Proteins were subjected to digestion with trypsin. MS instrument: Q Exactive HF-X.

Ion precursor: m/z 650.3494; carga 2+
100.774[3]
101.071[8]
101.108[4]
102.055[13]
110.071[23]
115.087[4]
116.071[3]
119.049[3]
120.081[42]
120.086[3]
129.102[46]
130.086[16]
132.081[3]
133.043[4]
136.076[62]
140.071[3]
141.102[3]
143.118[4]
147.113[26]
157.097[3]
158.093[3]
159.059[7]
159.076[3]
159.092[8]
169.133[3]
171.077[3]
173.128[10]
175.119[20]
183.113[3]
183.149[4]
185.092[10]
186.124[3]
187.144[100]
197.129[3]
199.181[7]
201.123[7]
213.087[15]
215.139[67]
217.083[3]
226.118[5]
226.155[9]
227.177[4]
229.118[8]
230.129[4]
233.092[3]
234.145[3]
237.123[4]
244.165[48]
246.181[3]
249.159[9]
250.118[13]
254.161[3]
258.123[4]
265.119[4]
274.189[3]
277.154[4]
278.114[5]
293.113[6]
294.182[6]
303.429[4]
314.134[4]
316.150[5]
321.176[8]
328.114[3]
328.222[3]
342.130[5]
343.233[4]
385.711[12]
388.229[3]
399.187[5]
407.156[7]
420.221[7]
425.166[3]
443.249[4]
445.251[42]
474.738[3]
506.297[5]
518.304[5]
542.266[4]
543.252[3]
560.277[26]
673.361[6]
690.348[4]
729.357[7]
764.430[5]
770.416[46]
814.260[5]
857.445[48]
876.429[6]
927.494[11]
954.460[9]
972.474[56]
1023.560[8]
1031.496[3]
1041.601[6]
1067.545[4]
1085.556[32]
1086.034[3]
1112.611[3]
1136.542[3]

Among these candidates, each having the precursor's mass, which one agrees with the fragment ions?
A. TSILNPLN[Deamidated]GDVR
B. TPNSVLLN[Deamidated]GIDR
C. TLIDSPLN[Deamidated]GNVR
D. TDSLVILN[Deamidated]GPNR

C, TLIDSPLN[Deamidated]GNVR. The b and y ions that match come to 2 for A, 1 for B, 14 for C and 3 for D.

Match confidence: very strong
Matched peaks: 157.10 [SP-CO internal], 158.09 [y1-NH3], 175.12 [y1], 185.09 [SP internal], 187.14 [a2], 197.13 [b2-H2O], 199.18 [LI-CO internal], 201.12 [ID-CO internal], 215.14 [b2], 227.18 [LI internal], 229.12 [ID internal], 274.19 [y2], 316.15 [IDS internal], 328.22 [b3], 385.71 [y7(2+)], 388.23 [y3], 420.22 [y8-H2O(2+)], 443.25 [b4], 445.25 [y4], 543.25 [y5-NH3], 560.28 [y5], 673.36 [y6], 770.42 [y7], 857.45 [y8], 954.46 [y9-H2O], 972.47 [y9], 1067.55 [y10-H2O], 1085.56 [y10]